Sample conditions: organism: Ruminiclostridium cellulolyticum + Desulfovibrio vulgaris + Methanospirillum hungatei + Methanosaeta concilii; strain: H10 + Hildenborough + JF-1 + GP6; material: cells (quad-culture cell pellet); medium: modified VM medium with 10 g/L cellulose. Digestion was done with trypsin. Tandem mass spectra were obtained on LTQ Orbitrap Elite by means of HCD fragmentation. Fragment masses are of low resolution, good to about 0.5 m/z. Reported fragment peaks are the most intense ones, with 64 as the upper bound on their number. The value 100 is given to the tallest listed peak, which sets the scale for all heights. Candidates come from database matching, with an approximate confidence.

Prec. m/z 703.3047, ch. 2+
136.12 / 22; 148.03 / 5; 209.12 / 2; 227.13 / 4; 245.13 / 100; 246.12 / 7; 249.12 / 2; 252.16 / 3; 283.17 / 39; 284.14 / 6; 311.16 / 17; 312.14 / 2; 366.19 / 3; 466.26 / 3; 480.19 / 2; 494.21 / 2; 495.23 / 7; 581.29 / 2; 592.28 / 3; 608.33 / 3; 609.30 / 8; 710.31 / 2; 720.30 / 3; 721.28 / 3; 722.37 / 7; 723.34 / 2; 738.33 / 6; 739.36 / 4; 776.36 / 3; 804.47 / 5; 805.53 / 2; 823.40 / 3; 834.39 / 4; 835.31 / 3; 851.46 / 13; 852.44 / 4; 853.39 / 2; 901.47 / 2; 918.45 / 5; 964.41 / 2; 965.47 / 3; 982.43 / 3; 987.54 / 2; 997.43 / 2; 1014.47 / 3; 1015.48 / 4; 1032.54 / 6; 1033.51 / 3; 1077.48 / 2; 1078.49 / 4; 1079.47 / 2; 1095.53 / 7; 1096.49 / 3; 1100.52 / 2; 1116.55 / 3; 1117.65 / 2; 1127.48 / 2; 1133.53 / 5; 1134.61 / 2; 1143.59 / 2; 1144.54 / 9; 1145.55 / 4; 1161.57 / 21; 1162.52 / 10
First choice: FYLENHNNEPE
Conf.: 99%
Error: +0.2 ppm
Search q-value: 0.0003
Source protein: UPF0297 protein Ccel_2240 (Ccel_2240, B8I4S8)
Order taken from the database: F1-Y2, E4-H6
Marked peaks: 136.12: imm. Y, 148.03: y(1), 227.13: y(2)-H2O, 245.13: y(2), 283.17: a(2), 311.16: b(2), 721.28: y(6)-H2O, 722.37: y(6)-NH3, 723.34: y(6)-NH3 isotope, 804.47: b(6), 805.53: b(6) isotope, 901.47: b(7)-NH3, 918.45: b(7), 964.41: y(8)-H2O, 965.47: y(8)-NH3, 982.43: y(8), 1014.47: b(8)-H2O, 1015.48: b(8)-NH3, 1032.54: b(8), 1033.51: b(8) isotope, 1077.48: y(9)-H2O, 1078.49: y(9)-NH3, 1079.47: y(9)-NH3 isotope, 1095.53: y(9), 1096.49: y(9) isotope, 1133.53: a(9), 1143.59: b(9)-H2O, 1144.54: b(9)-NH3, 1145.55: b(9)-NH3 isotope, 1161.57: b(9), 1162.52: b(9) isotope